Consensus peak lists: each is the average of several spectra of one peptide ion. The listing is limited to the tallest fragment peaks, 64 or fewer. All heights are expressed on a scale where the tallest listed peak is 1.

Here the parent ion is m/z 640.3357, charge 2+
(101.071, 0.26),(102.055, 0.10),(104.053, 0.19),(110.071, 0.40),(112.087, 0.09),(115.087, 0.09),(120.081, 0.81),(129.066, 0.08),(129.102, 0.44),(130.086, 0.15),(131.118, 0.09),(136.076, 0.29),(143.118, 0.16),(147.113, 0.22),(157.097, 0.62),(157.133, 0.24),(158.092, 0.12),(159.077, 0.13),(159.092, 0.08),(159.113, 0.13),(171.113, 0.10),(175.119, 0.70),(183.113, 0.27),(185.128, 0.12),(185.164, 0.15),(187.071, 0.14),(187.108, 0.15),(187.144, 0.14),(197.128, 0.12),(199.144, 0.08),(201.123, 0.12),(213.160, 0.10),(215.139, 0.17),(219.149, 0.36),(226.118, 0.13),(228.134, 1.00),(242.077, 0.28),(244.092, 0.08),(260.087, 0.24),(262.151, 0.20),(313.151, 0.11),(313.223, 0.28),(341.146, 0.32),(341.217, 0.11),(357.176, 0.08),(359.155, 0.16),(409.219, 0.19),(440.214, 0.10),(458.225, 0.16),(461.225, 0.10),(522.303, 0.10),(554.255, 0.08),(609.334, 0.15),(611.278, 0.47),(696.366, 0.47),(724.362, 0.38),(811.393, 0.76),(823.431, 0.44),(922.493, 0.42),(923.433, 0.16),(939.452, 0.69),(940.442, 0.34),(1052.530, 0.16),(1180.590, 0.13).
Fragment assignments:
- y1, 175.119
- y2, 262.151
- y3, 409.219
- y4, 522.303
- y5, 609.334
- y6, 696.366
- y7, 811.393
- y8, 939.452
- y9, 1052.530
- y11, 1180.590
- b2, 157.097
- b3, 228.134
- b4, 341.217
- y1-17, 158.092
- y8-18^2, 461.225
- a2, 129.102
- a4, 313.223
- GA internal, 129.066
- AL-28 internal, 157.133
- SL-18 internal, 183.113
- AL internal, 185.128
- SL internal, 201.123
- QD internal, 244.092
- LQD internal, 357.176
- imm. Q, 101.071
- imm. R-17, 112.087
- imm. F, 120.081
- y8 M+1, 940.442
Likeliest peptide: VGALQDSSLFSR
Certainty: 99%
Mods: none; Backbone bonds with an ion: 11 of 11; Species: Escherichia coli; Residues whose order the peaks leave open: none

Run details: Sample: Escherichia coli. Fragmentation method: HCD.